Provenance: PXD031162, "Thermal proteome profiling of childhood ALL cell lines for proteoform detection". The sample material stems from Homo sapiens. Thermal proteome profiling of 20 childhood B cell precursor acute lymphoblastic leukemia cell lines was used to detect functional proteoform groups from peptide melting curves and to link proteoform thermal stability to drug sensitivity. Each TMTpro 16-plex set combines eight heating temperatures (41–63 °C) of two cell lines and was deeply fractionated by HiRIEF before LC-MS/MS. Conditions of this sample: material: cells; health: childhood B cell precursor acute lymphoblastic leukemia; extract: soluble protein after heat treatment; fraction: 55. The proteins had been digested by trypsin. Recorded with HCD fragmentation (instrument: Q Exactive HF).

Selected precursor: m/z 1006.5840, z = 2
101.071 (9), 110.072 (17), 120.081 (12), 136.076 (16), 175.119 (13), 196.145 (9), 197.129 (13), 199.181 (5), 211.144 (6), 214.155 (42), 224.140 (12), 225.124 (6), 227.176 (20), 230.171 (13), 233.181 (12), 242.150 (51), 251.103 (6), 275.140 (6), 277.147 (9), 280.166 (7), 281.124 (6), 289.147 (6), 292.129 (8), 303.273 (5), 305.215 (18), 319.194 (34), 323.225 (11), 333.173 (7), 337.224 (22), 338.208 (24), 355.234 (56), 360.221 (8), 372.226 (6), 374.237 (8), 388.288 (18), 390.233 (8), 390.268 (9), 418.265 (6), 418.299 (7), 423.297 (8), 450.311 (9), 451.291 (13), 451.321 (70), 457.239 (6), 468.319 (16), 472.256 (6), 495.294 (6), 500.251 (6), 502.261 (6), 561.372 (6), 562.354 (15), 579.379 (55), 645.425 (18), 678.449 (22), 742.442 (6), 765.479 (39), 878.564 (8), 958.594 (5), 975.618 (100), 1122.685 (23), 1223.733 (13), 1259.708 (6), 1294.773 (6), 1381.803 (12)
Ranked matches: {"QILLYSATFPLSVQK(tmtpro)": "probable, 90%"}
PTMs: a TMTpro tag on K15
Formula: C89[13C]7H155N19[15N]2O25
Theoretical neutral mass: 2011.1679 Da
Mass error: -7.2 ppm
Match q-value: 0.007
Source protein: Probable ATP-dependent RNA helicase DDX6 (DDX6, P26196)
Residues: 272-286
Organism: Homo sapiens
Peak annotations: 451.32 [y1], 579.38 [y2], 678.45 [y3], 765.48 [y4], 878.56 [y5], 975.62 [y6], 1122.69 [y7], 1223.73 [y8], 1294.77 [y9], 1381.80 [y10], 242.15 [b2], 355.23 [b3], 468.32 [b4], 561.37 [y2-H2O], 562.35 [y2-NH3], 958.59 [y6-NH3], 224.14 [b2-H2O], 225.12 [b2-NH3], 337.22 [b3-H2O], 338.21 [b3-NH3], 450.31 [b4-H2O], 451.29 [b4-NH3], 101.07 [a1], 214.16 [a2], 199.18 [int. IL-CO], 211.14 [int. PL], 227.18 [int. IL], 251.10 [int. YS], 120.08 [immonium F], 136.08 [immonium Y], 305.22 [tag ion]